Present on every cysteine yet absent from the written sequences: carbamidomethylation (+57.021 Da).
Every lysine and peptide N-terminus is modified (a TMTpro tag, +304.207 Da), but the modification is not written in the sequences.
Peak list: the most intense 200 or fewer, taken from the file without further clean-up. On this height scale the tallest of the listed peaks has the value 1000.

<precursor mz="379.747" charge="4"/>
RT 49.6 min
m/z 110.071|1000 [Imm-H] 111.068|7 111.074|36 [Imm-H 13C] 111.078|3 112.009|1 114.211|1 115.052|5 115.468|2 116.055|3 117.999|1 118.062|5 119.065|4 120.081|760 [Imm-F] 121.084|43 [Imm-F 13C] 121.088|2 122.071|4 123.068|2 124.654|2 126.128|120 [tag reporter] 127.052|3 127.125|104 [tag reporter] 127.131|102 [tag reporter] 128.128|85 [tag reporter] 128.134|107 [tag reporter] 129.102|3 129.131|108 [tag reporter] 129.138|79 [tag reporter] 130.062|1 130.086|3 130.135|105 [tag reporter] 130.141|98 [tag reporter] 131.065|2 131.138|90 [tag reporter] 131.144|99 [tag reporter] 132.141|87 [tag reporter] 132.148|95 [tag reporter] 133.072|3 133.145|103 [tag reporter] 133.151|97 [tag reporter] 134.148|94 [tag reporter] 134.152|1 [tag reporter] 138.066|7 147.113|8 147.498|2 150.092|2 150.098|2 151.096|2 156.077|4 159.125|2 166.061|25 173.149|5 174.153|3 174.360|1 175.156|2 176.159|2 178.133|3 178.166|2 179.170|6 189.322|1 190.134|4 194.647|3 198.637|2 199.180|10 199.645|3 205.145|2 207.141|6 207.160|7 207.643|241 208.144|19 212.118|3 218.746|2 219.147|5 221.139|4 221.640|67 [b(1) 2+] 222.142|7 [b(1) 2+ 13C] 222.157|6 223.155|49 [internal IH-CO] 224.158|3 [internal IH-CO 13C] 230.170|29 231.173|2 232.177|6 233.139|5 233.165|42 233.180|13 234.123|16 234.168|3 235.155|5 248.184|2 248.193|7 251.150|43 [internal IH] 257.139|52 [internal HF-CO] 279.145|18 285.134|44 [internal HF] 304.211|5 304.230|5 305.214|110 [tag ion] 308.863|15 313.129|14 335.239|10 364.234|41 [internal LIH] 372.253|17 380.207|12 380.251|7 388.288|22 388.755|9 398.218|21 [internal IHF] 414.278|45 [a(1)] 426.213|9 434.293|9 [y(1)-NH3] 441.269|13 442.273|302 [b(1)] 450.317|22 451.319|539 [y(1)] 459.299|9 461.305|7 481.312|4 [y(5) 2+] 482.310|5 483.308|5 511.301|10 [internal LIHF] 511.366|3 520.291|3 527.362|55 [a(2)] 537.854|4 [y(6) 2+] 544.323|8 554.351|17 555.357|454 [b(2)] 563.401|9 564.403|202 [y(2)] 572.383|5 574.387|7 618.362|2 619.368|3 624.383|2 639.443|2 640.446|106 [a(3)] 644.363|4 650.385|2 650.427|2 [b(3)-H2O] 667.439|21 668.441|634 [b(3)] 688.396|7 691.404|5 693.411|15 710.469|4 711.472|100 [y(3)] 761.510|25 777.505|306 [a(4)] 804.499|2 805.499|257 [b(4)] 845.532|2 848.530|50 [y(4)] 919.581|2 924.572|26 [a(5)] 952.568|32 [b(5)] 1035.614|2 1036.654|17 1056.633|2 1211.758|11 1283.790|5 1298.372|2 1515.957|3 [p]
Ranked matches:
1. HLIHFLK, secure
Elemental formula: C61[13C]14H120N14[15N]4O14
Calculated monoisotopic mass: 1514.9582 Da
Bond coverage: 6 of 6
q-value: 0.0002

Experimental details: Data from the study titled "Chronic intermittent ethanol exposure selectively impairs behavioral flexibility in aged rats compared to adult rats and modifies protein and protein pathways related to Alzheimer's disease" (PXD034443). The sample under study is from Rattus norvegicus. The sample: material: hippocampus; time: young adult (8 weeks old at start); tmt mix: ethanol gavage and water gavage rats; fraction: 24. The sample was digested using trypsin. Instrument for these spectra: Q Exactive HF.